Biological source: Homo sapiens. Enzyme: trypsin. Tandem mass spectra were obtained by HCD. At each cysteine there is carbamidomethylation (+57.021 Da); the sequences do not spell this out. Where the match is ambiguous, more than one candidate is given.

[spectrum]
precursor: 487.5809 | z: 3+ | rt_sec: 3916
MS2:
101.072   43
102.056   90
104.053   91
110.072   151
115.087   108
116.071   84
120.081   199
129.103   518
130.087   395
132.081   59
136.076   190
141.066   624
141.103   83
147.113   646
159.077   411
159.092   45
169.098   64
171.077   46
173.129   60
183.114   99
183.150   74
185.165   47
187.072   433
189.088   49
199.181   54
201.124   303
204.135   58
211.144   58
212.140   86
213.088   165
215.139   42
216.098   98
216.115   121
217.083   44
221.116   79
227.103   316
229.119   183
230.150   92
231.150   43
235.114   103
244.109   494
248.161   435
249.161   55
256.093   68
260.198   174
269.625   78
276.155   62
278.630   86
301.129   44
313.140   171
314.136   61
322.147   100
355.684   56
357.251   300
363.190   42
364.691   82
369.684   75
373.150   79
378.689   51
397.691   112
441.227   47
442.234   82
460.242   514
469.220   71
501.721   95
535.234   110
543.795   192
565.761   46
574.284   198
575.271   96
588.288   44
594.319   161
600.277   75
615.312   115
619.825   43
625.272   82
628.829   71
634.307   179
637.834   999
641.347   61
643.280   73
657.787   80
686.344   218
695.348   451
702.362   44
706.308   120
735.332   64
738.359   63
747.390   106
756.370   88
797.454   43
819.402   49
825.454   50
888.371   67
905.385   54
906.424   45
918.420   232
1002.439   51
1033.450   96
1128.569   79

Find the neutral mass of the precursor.
1459.721 Da, i.e. (m/z − 1.00728) × 3.

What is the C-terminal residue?
That is lysine (K).

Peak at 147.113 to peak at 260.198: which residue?
The two peaks differ by 113.085; this matches leucine or isoleucine (L/I), residue mass 113.084.

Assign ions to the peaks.
147.113,y1+
260.198,y2+
357.251,y3+
702.362,y6+
543.795,y9++
594.319,y10++
637.834,y11++
695.348,y12++
187.072,b2+
129.103,y1-H2O+
130.087,y1-NH3+
628.829,y11-H2O++
686.344,y12-H2O++
256.093,b3-H2O+
159.077,a2+
102.056,Imm-E

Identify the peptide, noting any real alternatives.
ADSTDIRSEEPLK - very high